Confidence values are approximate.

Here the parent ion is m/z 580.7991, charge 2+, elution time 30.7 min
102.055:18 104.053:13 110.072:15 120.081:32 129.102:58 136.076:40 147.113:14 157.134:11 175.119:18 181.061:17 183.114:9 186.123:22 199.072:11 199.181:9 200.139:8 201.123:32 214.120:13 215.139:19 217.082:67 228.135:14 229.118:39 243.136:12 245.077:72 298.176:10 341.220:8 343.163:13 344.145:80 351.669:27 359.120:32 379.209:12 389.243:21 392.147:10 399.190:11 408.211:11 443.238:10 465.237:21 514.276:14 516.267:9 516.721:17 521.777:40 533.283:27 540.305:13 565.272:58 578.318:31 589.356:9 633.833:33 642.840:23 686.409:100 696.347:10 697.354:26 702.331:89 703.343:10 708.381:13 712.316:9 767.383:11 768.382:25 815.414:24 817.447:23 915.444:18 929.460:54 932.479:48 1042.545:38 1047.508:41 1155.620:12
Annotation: 147.11 [y1], 389.24 [y3], 589.36 [y5], 686.41 [y6], 817.45 [y7], 932.48 [y8], 1047.51 [y9], 229.12 [b2], 344.15 [b3], 129.10 [y1-H2O], 915.44 [y8-NH3], 201.12 [a2], 298.18 [int(PSI)], 540.31 [int(PSILE)], 102.06 [immonium E], 104.05 [immonium M]
Matches:
1) LDDMPSILEK [firm, 99%]
Modifications: none
Explained intensity: 32%
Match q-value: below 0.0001
Protein match: Hydroxymethylbilane synthase (Celly_1548, F0R9P0)
Taxon: Cellulophaga lytica
Precursor neutral mass: 1159.584 Da
Residues the ladder does not order: S6-I7, L8-E9

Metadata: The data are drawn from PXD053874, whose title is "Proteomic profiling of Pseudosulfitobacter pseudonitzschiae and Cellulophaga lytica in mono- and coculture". Species listed for the study: Cellulophaga lytica and Pseudosulfitobacter pseudonitzschiae. Sample details: material: cells from agar colonies; medium: RMAR agar (1.2% agar). Enzyme: trypsin. Precursors were fragmented using HCD; instrument: Orbitrap Exploris 480.